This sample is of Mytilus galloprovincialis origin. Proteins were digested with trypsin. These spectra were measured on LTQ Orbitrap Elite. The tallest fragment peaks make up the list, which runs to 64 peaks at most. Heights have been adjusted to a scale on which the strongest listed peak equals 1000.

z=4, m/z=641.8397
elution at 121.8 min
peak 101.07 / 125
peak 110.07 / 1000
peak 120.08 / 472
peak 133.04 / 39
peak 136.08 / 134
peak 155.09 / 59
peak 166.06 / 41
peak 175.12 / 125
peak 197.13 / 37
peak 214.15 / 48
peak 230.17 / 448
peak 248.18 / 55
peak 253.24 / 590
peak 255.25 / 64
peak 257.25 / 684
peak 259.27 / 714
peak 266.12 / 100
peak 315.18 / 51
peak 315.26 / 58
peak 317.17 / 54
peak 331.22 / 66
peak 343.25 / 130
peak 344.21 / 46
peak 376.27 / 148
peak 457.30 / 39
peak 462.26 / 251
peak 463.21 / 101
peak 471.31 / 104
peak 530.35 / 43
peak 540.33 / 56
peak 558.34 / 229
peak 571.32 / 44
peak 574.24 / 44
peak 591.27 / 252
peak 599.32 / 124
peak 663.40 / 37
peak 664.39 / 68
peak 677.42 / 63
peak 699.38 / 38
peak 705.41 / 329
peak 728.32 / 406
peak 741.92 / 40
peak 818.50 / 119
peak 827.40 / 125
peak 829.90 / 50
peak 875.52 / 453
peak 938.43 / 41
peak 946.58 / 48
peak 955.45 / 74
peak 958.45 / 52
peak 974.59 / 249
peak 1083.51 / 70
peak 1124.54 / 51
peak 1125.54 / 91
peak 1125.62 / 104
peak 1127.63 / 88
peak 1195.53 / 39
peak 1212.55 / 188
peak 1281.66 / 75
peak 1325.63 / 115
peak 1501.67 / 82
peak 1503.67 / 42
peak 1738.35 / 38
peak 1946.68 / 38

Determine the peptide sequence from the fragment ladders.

The precursor ion at m/z 641.8397 carries charge 4+, so its neutral mass is 2563.330 Da.

y ladder as read from the C-terminus, with water plus a proton (19.018) as the base:
y1 175.12: +156.10 = R
y3 463.21: +288.09 = possibly C(+57.02) + Q
y4 591.27: +128.06 = Q
y5 728.32: +137.05 = H
y6 827.40: +99.08 = V
y7 955.45: +128.05 = Q
y8 1083.51: +128.06 = Q
y9 1212.55: +129.04 = E
y10 1325.63: +113.08 = L/I
Intact peptide (MH+) less the final y ion: 1238.71 = a gap (residues unknown)

The b series goes from the N-terminus, and its starting value is a proton (1.007):
b1 343.25: +342.24 = L/I with the terminal +229.16
b2 471.31: +128.06 = Q
b3 558.34: +87.03 = S
b4 705.41: +147.07 = F
b5 818.50: +113.09 = L/I
b6 875.52: +57.02 = G
b7 974.59: +99.07 = V

Joining the ladders at b 974.59 and y 1325.63: 265.12 = possibly H + Q

From these steps alone: [TMT6plex]-LQSFLGV<265.12>LEQQVHQ<288.09>R. Any L could be I.

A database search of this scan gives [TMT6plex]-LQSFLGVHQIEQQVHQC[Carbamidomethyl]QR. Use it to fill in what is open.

- HQ: calculated 265.117, observed 265.12
- C[Carbamidomethyl]Q: calculated 288.089, observed 288.09
Whole peptide: calculated 2563.328 Da, measured 2563.330.

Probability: 99%
What each peak is:
y1: 175.12
y3: 463.21
y4: 591.27
y5: 728.32
y6: 827.40
y7: 955.45
y8: 1083.51
y9: 1212.55
y10: 1325.63
b1: 343.25
b2: 471.31
b3: 558.34
b4: 705.41
b5: 818.50
b6: 875.52
b7: 974.59
y4-NH3: 574.24
y7-NH3: 938.43
y9-NH3: 1195.53
b3-H2O: 540.33
a1: 315.26
a3: 530.35
a4: 677.42
HQ internal: 266.12
imm Q: 101.07
imm H: 110.07
imm F: 120.08
imm C(cam): 133.04
cleaved tag: 230.17